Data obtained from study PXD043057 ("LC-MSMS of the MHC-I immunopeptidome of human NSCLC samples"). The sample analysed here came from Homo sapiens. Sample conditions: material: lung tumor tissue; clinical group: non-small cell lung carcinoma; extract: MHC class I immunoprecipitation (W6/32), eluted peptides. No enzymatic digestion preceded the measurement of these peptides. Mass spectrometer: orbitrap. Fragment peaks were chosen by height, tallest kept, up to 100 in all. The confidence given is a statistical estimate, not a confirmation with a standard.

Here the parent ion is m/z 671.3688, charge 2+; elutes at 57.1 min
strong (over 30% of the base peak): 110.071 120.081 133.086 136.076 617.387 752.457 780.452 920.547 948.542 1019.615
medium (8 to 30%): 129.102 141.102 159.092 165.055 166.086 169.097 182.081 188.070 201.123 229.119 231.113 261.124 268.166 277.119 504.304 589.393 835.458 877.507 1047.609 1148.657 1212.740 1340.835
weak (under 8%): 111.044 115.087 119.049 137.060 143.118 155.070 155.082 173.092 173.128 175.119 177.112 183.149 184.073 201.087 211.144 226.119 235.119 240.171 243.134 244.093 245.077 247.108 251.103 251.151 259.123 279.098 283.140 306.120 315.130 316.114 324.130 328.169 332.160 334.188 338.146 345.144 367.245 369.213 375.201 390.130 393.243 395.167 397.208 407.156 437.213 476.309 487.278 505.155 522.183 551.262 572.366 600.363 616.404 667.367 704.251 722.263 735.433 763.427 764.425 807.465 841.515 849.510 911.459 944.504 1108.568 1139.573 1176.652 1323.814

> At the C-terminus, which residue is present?
F, phenylalanine.

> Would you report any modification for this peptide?
None.

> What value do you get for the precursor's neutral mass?
1340.723 Da, obtained as 2 × (m/z − 1.00728).

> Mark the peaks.
166.086 [y1 +F]; 211.144 [b2 +LP]; 367.245 [b3 +R]; 504.304 [b4 +H]; 617.387 [b5 +I]; 780.452 [b6 +Y]; 877.507 [b7 +P]; 948.542 [b8 +A]; 1047.609 [b9 +V]; 1176.652 [b10 +E]; 277.119 [y2-H2O]; 487.278 [b4-NH3]; 600.363 [b5-NH3]; 763.427 [b6-NH3]; 183.149 [a2]; 476.309 [a4]; 589.393 [a5]; 752.457 [a6]; 849.510 [a7]; 920.547 [a8]; 1019.615 [a9]; 1148.657 [a10]; 141.102 [int(PA-CO)]; 169.097 [int(PA)]; 201.123 [int(VE-CO)]; 229.119 [int(VE)]; 251.151 [int(HI)]; 261.124 [int(YP)]; 268.166 [int(PAV)]; 332.160 [int(YPA)]; 397.208 [int(PAVE)]; 667.367 [int(PRHIY)]; 764.425 [int(PRHIYP)]; 110.071 [immonium H]; 120.081 [immonium F]; 136.076 [immonium Y]

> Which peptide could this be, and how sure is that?
LPRHIYPAVEF
Conf.: high

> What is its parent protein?
Nuclear factor of activated T-cells, cytoplasmic 2 (NFATC2, Q13469), residues 341 to 351.

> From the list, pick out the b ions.
b2, b3, b4, b5, b6, b7, b8, b9 and b10.